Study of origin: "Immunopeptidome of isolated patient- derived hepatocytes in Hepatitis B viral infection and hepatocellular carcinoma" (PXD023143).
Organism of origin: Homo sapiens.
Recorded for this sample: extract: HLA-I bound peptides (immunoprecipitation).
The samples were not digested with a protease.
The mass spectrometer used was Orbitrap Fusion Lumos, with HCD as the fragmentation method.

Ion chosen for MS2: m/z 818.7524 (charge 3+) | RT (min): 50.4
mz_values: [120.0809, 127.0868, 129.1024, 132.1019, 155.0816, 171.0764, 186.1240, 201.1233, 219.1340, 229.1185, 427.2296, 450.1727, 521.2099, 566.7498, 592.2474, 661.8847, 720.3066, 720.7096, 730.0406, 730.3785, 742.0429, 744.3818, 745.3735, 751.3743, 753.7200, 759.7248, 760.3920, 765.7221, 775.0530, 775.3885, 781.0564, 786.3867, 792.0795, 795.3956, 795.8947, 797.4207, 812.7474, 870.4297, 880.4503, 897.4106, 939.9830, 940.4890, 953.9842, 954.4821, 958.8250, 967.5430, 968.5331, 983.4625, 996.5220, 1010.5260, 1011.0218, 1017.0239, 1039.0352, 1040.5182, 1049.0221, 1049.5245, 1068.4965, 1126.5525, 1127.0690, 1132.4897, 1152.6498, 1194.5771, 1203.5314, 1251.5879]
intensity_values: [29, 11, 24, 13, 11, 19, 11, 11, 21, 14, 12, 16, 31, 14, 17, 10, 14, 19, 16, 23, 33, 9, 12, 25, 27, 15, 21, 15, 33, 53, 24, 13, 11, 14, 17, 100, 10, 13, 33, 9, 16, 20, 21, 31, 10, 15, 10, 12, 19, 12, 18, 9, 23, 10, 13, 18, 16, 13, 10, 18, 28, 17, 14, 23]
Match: VEGAREVEM[+15.9949]DAVGKDGRVISHAI
Confidence: high, 90%
Other contenders: none found
Modifications: oxidation on M9
Chemical formula: C102H172N32O36S
Error: +0.9 ppm
Matched intensity: 27%
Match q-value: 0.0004
From protein: Carbamoyl-phosphate synthase [ammonia], mitochondrial (CPS1, P31327)
Protein's organism: Homo sapiens
Observed mass: 2453.235 Da
Peak assignments:
* 797.4207 = p-CH4SO 3+
* 1152.6498 = y(11)
* 1132.4897 = b(10)
* 1049.5245 = b(20)-H2O 2+ iso1
* 1068.4965 = b(10)-CH4SO
* 967.5430 = y(9)
* 229.1185 = b(2)
* 1203.5314 = b(11)
* 566.7498 = b(10) 2+
* 132.1019 = y(1)
* 1049.0221 = b(20)-H2O 2+
* 1126.5525 = b(21) 2+
* 870.4297 = b(8)
* 427.2296 = y(4)
* 201.1233 = a(2)
* 661.8847 = y(13) 2+
* 812.7474 = p-H2O 3+